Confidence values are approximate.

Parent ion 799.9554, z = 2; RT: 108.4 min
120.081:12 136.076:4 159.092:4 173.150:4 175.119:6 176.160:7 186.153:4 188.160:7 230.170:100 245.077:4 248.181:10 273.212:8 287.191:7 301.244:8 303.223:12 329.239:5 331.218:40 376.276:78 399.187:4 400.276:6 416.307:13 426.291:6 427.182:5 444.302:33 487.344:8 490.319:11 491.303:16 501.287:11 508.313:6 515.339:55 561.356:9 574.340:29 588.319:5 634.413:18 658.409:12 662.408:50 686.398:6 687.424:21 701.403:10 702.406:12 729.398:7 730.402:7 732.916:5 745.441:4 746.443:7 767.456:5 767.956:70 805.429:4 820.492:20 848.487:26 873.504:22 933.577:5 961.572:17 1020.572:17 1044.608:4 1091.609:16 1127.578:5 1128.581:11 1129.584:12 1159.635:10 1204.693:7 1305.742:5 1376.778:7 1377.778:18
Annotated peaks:
- 376.276: y1+ +K[TMT6plex]
- 491.303: y2+ +D
- 331.218: b1+ +[TMT6plex]-T
- 444.302: b2+ +I
- 515.339: b3+ +A
- 662.408: b4+ +F
- 848.487: b5+ +W
- 961.572: b6+ +L
- 574.340: y3-CH4SO+
- 687.424: y4-CH4SO+
- 873.504: y5-CH4SO+
- 1020.572: y6-CH4SO+
- 1091.609: y7-CH4SO+
- 1204.693: y8-CH4SO+
- 426.291: b2-H2O+
- 1044.608: b7-CH4SO+
- 1159.635: b8-CH4SO+
- 303.223: a1+
- 416.307: a2+
- 487.344: a3+
- 634.413: a4+
- 820.492: a5+
- 933.577: a6+
- 767.956: precursor-CH4SO++
- 120.081: immonium F
- 159.092: immonium W
- 230.170: tag ion
Proposed sequence: [TMT6plex]-TIAFWLM[Oxidation]DK[TMT6plex]
Conf.: secure
Formula: C70[13C]8H121N13[15N]2O18S
Matched intensity: 73%
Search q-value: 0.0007
Neutral mass: 1597.896 Da
Order not shown by the fragments: none

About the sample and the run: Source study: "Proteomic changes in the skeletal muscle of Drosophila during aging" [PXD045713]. The sample analysed here came from Drosophila melanogaster. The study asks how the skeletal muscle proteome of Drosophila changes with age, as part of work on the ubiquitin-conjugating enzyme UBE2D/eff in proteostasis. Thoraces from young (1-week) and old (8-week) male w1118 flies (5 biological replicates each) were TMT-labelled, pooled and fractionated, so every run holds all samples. Sample conditions: run type: fraction series; strain: w1118; material: thorax (skeletal muscle), male; mixed conditions: age 1 week and 8 weeks; fraction: 15. Digestion: trypsin. MS/MS on Orbitrap Fusion, fragmentation by HCD.